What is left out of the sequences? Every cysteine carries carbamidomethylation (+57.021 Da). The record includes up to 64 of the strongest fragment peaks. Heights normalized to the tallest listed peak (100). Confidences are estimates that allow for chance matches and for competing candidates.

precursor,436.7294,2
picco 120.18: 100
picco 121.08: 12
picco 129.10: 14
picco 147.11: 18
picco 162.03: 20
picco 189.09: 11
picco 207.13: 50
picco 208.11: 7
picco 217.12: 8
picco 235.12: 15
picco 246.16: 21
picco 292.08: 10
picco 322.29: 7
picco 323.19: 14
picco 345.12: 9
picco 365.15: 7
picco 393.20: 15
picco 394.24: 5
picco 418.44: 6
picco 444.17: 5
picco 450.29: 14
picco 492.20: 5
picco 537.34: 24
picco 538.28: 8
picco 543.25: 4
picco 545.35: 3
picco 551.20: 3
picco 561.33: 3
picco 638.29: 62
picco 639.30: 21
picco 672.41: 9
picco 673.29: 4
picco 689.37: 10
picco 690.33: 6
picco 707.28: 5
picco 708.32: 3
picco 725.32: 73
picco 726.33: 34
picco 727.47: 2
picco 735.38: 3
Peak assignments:
* 147.11 = y1
* 246.16 = y2
* 393.20 = y3
* 450.29 = y4
* 537.34 = y5
* 638.29 = y6
* 725.32 = y7
* 235.12 = b2
* 129.10 = y1-H2O
* 707.28 = y7-H2O
* 217.12 = b2-H2O
* 207.13 = a2
* 394.24 = y3 M+1
* 538.28 = y5 M+1
* 639.30 = y6 M+1
Top candidate: FSTSGFVK (99%)
Elemental formula: C41H61N9O12
Monoisotopic mass: 871.4440 Da
Matched intensity: 54%
From protein: Apolipoprotein B-100 (apoba, A0A8N7T7N7)
Species: Danio rerio
Stretches of unproven order: none

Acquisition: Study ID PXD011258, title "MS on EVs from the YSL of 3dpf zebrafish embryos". Sampled organism(s): Danio rerio. Conditions of this sample: material: extracellular vesicles. Proteolysis was carried out with trypsin. Precursors were fragmented using HCD; instrument: LTQ Orbitrap. Fragment m/z values are accurate only to about 0.5.